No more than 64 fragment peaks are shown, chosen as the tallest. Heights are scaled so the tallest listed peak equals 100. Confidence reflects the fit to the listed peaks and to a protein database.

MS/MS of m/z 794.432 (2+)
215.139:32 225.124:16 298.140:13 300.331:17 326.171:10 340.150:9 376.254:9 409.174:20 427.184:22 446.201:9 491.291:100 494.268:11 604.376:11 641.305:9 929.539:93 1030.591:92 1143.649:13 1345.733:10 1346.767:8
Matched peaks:
- y4, 491.291
- y5, 604.376
- y8, 929.539
- y9, 1030.591
- y12, 1345.733
- b2-H2O, 225.124
- b3-H2O, 340.150
- b4-H2O, 427.184
- a2, 215.139
- internal PEV, 326.171
Proposed peptides:
* ELDSITPEVLPGWK[+4.0251] [probable]
Mods: a SILAC label on K14; Formula: C73H110[2H]4N16O23; Intensity explained: 78%; Bonds covered: 5 of 13; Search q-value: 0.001; From protein: MICOS complex subunit MIC60 (IMMT, Q16891); Organism: Homo sapiens; Observed mass: 1586.849 Da

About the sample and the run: The sample analysed here came from Homo sapiens. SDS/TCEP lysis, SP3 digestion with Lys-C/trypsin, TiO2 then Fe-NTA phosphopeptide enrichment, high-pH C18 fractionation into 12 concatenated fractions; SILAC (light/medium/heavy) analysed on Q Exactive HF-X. The protein sample was treated with trypsin for digestion. The mass spectrometer was Q Exactive HF-X. Fragment m/z values are singly charged equivalents where a charge could be assigned, and as recorded otherwise.